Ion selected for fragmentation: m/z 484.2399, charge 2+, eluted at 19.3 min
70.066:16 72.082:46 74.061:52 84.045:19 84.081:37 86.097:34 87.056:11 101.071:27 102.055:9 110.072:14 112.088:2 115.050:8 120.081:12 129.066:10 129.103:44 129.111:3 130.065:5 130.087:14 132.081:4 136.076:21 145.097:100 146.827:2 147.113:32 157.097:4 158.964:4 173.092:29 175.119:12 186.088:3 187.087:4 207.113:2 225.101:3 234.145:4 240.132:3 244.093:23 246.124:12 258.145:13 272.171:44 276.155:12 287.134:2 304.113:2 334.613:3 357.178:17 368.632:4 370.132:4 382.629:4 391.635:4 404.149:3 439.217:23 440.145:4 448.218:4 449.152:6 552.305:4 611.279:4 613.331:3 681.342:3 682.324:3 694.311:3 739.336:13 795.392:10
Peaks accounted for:
- y1, 147.113
- y2, 276.155
- y3, 439.217
- y4, 552.305
- y5, 681.342
- y6, 795.392
- b2, 173.092
- b3, 287.134
- y1-H2O, 129.103
- y1-NH3, 130.087
- y2-H2O, 258.145
- a1, 74.061
- a2, 145.097
- internal-AN, 186.088
- internal-NE, 244.093
- internal-NEI, 357.178
- imm(E-H2O), 84.045
- imm(K-NH3), 84.081
- imm(L/I), 86.097
- imm(N), 87.056
- imm(E), 102.055
- imm(Y), 136.076
Peptide matches: {"TANEIYEK": "confident, 99%"}
Modified residues: none | Formula: C42H66N10O16 | Calculated mass: 966.4658 Da | Mass error: -0.6 ppm | Matched intensity: 63% | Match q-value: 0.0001 | Precursor neutral mass: 966.465 Da | Stretches of unproven order: T1-A2

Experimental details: Organism of origin: Homo sapiens. Sample details: strain: HEK293T; material: cells (anti-FLAG immunoprecipitate); treatment: empty vector control; time: 48 h after transfection; extract: glycine eluate, trypsin digest. Enzyme used for proteolysis: trypsin. The instrument in this experiment was Q Exactive; ions were fragmented by HCD.